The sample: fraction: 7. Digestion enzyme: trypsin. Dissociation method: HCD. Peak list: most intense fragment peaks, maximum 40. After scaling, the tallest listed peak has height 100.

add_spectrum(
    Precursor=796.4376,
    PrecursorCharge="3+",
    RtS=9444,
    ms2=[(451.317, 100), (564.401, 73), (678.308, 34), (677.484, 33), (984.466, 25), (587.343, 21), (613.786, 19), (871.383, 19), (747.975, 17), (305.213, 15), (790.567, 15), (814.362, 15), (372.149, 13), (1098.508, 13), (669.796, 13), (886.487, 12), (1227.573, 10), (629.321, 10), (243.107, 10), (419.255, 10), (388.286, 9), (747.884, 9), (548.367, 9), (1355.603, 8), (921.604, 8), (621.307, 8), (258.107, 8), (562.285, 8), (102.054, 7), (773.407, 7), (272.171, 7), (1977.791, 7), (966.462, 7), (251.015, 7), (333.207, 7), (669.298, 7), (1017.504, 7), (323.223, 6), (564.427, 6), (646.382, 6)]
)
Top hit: [TMTpro]-NS[Phospho]VEGLNQEIEIIIK[TMTpro], 98%
PTMs: a TMTpro tag on the N-terminus, phosphorylation on S2 and a TMTpro tag on K15 | Formula: C90[13C]14H178N21[15N]4O35P | Calculated monoisotopic mass: 2386.3006 Da | Error: -4.0 ppm | Bonds covered: 10 of 14 | Neutral mass: 2386.291 Da | Order not fixed by the main ion series: S2-E4, Q8-E9, I10-E11
Annotation:
mz,ion
451.317,y1
564.401,y2
677.484,y3
790.567,y4
419.255,b1
814.362,b4
871.383,b5
984.466,b6
1098.508,b7
1355.603,b9
587.343,b3-H3PO4
773.407,b5-H3PO4
886.487,b6-H3PO4
966.462,b6-H2O
243.107,int. NQ
258.107,int. QE
372.149,int. NQE
102.054,immonium E
305.213,cleaved tag